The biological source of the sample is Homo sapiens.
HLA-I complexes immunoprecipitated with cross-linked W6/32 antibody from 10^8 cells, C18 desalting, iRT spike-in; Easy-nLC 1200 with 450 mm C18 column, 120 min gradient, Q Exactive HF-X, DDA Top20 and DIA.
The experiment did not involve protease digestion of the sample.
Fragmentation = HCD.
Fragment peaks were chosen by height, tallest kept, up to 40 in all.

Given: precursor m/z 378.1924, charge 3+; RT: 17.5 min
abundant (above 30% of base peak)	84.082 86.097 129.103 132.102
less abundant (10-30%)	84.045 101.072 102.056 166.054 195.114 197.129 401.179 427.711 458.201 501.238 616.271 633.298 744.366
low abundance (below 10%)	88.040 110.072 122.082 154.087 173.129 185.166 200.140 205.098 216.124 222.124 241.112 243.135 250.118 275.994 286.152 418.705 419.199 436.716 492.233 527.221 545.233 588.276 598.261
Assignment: REDGSAKQEL
How sure: confident, 99%
Chemical formula: C45H77N15O19 | Bond coverage: 8 of 9 | Observed mass: 1131.555 Da
Annotated peaks: Imm-L/I at 86.097 | Imm-K-NH3 at 84.082 | y1 at 132.102 | Imm-E-H2O at 84.045 | b8-H2O²⁺ at 427.711 | b4 at 458.201 | b3 at 401.179 | Imm-Q at 101.072 | b6 at 616.271 | Imm-E at 102.056 | b9²⁺ at 501.238 | b7 at 744.366 | b8²⁺ at 436.716 | b2 at 286.152 | a6 at 588.276 | b5 at 545.233 | b6-H2O at 598.261 | b9-H2O²⁺ at 492.233 | internal AK at 200.140 | y2-H2O at 243.135 | b5-H2O at 527.221 | Imm-D at 88.040